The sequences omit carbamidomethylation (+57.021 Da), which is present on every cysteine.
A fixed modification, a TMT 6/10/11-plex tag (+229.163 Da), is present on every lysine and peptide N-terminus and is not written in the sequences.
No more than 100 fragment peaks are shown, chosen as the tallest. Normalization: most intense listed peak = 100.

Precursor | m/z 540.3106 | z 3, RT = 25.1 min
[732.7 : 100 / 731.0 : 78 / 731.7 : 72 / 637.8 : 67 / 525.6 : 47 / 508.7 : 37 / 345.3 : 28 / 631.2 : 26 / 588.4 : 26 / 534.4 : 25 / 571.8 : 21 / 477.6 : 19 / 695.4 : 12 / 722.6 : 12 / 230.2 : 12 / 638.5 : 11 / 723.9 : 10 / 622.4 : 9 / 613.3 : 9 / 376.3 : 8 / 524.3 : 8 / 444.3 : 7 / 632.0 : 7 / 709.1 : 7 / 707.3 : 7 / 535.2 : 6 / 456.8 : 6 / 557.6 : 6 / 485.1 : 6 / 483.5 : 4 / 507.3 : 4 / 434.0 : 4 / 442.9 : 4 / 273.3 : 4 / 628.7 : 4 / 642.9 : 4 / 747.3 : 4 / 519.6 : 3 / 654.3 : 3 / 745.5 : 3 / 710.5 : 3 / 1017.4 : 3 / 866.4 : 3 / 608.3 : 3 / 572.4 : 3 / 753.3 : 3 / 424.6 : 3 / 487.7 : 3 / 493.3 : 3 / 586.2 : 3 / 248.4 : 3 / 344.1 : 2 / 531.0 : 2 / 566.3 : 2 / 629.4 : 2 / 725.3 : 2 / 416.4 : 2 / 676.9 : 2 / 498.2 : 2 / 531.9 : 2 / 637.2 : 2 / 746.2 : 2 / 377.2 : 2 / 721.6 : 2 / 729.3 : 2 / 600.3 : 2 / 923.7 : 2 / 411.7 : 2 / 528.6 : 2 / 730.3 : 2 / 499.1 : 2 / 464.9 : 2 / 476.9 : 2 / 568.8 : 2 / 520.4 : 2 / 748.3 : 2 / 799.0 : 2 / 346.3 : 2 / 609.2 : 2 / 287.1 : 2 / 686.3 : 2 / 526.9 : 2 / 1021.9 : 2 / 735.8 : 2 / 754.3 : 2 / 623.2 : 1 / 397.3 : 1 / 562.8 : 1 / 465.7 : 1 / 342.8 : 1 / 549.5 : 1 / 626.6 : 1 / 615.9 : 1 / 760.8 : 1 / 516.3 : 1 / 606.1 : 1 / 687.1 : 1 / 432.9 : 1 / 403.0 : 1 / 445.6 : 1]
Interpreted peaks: no ion series assigned
What it could be: no confident match
Neutral mass: 1617.910 Da

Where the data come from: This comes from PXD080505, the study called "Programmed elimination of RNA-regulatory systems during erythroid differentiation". The study covers Homo sapiens and Mus musculus. The sample: material: sorted blood reticulocytes; method: TMT multiplexed, SPS-MS3 with FAIMS; fraction: BPRP fraction 01. Proteolysis: trypsin. Acquired with CID fragmentation. Fragments were measured at unit resolution, so match them within 0.5 m/z.